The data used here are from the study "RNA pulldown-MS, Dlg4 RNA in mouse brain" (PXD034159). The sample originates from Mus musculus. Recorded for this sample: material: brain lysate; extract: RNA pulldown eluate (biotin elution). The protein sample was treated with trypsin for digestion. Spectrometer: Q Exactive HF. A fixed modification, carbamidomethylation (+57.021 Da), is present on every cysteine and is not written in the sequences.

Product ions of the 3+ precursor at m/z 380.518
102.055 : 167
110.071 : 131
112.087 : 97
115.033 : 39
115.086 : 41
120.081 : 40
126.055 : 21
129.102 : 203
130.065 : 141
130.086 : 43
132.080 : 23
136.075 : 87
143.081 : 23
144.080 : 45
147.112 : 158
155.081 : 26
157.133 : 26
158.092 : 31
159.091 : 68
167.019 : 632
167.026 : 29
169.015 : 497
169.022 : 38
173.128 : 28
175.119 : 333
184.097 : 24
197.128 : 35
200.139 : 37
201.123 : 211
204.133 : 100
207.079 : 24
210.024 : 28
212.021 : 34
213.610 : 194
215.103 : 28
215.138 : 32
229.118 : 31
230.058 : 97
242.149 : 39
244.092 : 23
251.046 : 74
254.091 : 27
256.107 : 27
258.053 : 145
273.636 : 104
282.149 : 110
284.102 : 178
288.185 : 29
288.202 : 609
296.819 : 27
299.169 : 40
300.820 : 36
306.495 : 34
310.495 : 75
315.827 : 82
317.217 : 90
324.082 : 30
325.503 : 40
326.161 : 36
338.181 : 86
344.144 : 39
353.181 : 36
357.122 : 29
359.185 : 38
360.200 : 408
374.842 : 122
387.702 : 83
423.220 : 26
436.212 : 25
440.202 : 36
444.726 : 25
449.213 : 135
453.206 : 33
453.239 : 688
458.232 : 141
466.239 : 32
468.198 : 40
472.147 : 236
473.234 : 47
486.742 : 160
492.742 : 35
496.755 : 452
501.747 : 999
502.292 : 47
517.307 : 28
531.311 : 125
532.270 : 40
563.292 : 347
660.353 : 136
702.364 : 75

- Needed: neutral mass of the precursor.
  The m/z less the proton mass (1.00728), all multiplied by 3, is 1138.532 Da.

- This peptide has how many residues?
  The peptide has 8 residues.

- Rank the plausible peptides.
  M[Oxidation]SWRPQYR 99%

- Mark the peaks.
  112.087 imm R-NH3
136.075 imm Y
158.092 y1-NH3
159.091 imm W
175.119 y1
207.079 a2
273.636 y4-NH3^2+
282.149 y4^2+
338.181 y2
359.185 prec-CH4SO^3+
360.200 y5^2+
374.842 prec-NH3^3+
444.726 y6-NH3^2+
449.213 y3-NH3
453.239 y6^2+
466.239 y3
496.755 y7^2+
563.292 y4
702.364 y5-NH3

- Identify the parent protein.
  Coronin-2B (Coro2b, Q8BH44), residues 6 to 13.

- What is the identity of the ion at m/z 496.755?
  Ion: y7^2+. m/z: 496.755. Corresponds to the last 7 residues (SWRPQYR), charge 2+.

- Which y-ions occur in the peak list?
  y1, y2, y3, y4, y5, y6 and y7.